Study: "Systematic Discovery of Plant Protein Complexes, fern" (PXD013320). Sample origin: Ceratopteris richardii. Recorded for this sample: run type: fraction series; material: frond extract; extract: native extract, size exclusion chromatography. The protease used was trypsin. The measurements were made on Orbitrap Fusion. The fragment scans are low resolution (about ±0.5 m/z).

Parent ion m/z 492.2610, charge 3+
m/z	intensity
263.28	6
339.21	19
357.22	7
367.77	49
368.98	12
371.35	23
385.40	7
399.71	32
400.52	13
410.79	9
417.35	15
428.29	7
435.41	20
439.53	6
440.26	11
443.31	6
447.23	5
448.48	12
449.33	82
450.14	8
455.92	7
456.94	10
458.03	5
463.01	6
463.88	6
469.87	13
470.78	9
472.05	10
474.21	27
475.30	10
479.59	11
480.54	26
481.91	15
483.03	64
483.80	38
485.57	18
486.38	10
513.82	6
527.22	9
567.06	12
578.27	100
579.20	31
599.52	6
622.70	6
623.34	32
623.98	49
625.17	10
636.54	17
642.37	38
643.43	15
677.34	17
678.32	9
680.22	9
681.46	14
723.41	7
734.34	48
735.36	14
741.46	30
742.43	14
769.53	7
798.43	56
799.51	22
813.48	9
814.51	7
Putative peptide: KWIVDVGVENMGK
ID confidence: 99%
Modified residues: none | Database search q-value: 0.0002 | Precursor neutral mass: 1473.761 Da
Assigned peaks:
578.27 y(5)
677.34 y(6)
339.21 y(6)^2+
734.34 y(7)
367.77 y(7)^2+
417.35 y(8)^2+
428.29 b(3)
642.37 b(5)
741.46 b(6)
371.35 b(6)^2+
798.43 b(7)
399.71 b(7)^2+
513.82 b(9)^2+
636.54 b(11)^2+
723.41 b(6)-H2O
440.26 b(8)-H2O^2+
449.33 b(8)^2+ or y(4)
579.20 y(5) iso1
643.43 b(5) iso1
678.32 y(6) iso1
735.36 y(7) iso1
742.43 b(6) iso1
799.51 b(7) iso1